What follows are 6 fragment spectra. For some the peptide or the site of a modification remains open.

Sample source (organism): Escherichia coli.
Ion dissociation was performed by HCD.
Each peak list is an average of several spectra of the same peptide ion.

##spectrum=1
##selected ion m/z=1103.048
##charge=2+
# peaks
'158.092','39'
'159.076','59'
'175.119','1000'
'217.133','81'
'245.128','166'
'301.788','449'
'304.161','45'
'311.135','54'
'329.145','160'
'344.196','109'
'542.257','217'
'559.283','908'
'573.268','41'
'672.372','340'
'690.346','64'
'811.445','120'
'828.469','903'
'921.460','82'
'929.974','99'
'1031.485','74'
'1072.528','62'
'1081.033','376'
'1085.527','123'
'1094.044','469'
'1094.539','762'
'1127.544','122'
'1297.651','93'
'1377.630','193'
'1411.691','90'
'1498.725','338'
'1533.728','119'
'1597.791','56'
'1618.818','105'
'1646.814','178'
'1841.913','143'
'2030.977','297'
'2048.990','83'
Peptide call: GTSTPFVSNGLNSDRIPGTER - 90%
What each peak is:
175.119 y1
304.161 y2
559.283 y5
672.372 y6
828.469 y7
929.974 y17^2+
159.076 b2
690.346 b7
1377.630 b14
1533.728 b15
1646.814 b16
2030.977 b20
158.092 y1-NH3
542.257 y5-NH3
811.445 y7-NH3
1127.544 y10-NH3
1297.651 y12-NH3
1411.691 y13-NH3
1498.725 y14-NH3
1597.791 y15-NH3
1841.913 y17-NH3
921.460 y17-NH3^2+
329.145 b4-H2O
573.268 b6-H2O
1618.818 a16
1094.044 precursor-H2O^2+
1094.539 precursor-NH3^2+
217.133 internal PF-CO
245.128 internal PF
344.196 internal PFV

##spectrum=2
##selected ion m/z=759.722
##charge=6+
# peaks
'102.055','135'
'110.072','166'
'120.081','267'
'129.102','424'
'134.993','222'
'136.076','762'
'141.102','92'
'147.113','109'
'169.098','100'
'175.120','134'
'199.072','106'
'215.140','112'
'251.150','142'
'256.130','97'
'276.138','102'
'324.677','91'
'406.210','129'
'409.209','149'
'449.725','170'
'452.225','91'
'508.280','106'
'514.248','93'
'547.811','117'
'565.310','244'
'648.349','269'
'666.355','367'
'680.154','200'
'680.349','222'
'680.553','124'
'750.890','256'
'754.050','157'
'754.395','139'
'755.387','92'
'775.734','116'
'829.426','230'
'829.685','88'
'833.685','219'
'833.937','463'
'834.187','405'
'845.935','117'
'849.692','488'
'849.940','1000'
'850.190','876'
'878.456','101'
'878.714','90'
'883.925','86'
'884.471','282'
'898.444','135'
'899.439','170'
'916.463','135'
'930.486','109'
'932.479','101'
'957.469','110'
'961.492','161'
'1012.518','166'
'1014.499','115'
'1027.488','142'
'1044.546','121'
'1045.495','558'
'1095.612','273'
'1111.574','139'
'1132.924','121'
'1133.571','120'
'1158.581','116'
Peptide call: HLSGGLTYSEIPASIKNM(+15.99)VVDTHDINDFIM(+15.99)KPLPNHLFTR - 90%
What each peak is:
175.120 y1
884.471 y7
547.811 y9^2+
775.734 y19^3+
251.150 b2
452.225 b5
565.310 b6
666.355 b7
829.426 b8
916.463 b9
1045.495 b10
1158.581 b11
406.210 y3-NH3
648.349 b7-H2O
324.677 b7-H2O^2+
898.444 b9-H2O
449.725 b9-H2O^2+
1027.488 b10-H2O
514.248 b10-H2O^2+
256.130 internal PAS
102.055 immonium E
110.072 immonium H
120.081 immonium F
136.076 immonium Y

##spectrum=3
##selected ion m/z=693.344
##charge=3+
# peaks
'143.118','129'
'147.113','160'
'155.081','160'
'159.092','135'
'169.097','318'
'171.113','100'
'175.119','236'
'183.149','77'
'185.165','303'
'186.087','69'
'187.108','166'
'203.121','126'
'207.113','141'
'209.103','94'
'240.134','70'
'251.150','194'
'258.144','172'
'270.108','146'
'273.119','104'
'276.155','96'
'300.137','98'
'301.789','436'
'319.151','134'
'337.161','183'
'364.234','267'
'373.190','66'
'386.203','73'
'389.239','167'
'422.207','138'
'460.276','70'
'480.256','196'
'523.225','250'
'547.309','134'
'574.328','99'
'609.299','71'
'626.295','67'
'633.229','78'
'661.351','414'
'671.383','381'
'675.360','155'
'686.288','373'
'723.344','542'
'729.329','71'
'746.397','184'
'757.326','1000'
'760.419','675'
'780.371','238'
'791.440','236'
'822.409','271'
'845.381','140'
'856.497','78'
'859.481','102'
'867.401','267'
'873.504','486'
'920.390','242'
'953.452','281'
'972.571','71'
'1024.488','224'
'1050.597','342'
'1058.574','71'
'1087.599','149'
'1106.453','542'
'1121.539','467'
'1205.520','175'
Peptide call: HAQGEYAYADVIVNSALEK - 99%
What each peak is:
147.113 y1
276.155 y2
389.239 y3
460.276 y4
547.309 y5
661.351 y6
760.419 y7
873.504 y8
972.571 y9
1087.599 y10
209.103 b2
337.161 b3
523.225 b5
686.288 b6
757.326 b7
920.390 b8
1106.453 b10
1205.520 b11
258.144 y2-H2O
319.151 b3-H2O
729.329 a7
186.087 internal QG
273.119 internal NSA
386.203 internal NSAL

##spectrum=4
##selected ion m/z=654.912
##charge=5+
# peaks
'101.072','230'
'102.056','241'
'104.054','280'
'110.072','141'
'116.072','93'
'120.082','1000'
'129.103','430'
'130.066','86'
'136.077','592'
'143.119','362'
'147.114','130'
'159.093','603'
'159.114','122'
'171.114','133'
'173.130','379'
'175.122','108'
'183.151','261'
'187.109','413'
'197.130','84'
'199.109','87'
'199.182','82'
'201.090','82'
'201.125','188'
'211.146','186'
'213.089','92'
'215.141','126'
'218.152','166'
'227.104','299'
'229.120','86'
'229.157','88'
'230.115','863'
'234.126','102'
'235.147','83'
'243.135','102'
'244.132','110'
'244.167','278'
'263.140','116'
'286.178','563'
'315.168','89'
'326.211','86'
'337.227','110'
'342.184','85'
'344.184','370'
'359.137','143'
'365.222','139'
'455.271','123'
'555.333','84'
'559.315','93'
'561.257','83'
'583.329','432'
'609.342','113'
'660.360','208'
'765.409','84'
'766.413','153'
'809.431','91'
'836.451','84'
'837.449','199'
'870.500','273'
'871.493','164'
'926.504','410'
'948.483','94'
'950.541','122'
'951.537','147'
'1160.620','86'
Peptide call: GIMEGEYDHLPEQAFYMVGSIEEAVEKAK - 60%; or other - 40%
What each peak is:
147.114 y1
218.152 y2
1160.620 y11
171.114 b2
129.103 y1-H2O
201.125 y2-NH3
143.119 a2
244.132 internal VGS
101.072 immonium Q
102.056 immonium E
104.054 immonium M
110.072 immonium H
120.082 immonium F
136.077 immonium Y

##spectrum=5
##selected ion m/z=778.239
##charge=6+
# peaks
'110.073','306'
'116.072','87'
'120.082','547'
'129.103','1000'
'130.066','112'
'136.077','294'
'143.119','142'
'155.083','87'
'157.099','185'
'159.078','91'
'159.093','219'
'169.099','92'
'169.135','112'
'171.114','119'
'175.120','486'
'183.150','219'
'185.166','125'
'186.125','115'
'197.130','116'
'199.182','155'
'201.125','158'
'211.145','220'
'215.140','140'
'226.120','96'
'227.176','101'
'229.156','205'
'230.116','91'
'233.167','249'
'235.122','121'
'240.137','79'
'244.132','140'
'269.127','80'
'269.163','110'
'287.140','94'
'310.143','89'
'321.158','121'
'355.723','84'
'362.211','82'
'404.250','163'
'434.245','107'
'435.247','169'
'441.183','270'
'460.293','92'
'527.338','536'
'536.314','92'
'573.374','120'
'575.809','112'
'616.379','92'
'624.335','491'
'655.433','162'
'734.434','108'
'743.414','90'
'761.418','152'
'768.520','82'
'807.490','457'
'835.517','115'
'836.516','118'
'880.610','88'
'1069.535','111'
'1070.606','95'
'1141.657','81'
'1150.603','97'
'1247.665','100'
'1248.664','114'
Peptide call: GVLNDLAKQEGNVILFIDELHTMVGAGKADGAMDAGNMLKPALAR - 60%; or other - 40%
What each peak is:
175.120 y1
527.338 y5
655.433 y6
768.520 y7
1070.606 y10
1141.657 y11
157.099 b2
129.103 a2
110.073 immonium H
120.082 immonium F

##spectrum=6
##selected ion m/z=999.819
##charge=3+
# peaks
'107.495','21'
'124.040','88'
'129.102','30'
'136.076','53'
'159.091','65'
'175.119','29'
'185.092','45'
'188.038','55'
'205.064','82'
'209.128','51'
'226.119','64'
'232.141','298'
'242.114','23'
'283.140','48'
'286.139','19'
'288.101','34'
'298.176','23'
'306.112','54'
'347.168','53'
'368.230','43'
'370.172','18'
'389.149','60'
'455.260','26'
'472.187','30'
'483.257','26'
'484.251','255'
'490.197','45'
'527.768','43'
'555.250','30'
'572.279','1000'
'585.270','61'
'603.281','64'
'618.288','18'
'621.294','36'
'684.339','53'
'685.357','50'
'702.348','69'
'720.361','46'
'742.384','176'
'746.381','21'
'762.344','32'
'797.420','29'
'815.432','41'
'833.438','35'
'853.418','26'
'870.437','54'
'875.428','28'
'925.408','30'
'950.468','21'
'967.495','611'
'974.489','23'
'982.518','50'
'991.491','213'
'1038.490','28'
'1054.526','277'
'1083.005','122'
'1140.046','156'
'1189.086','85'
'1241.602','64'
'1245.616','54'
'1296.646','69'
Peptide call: GM(+15.99)TTTLVLGNAFDKEYWSPQGIPQDGR - 99%
What each peak is:
175.119 y1
232.141 y2
347.168 y3
572.279 y5
685.357 y6
742.384 y7
870.437 y8
967.495 y9
484.251 y9^2+
1054.526 y10
527.768 y10^2+
1083.005 y19^2+
1189.086 y21^2+
1245.616 y22^2+
205.064 b2
306.112 b3
621.294 b6
720.361 b7
833.438 b8
555.250 y5-NH3
853.418 y8-NH3
950.468 y9-NH3
242.114 b3-CH4SO
288.101 b3-H2O
389.149 b4-H2O
490.197 b5-H2O
603.281 b6-H2O
815.432 b8-H2O
185.092 internal SP
226.119 internal PQ
283.140 internal PQG
370.172 internal SPQG
136.076 immonium Y
159.091 immonium W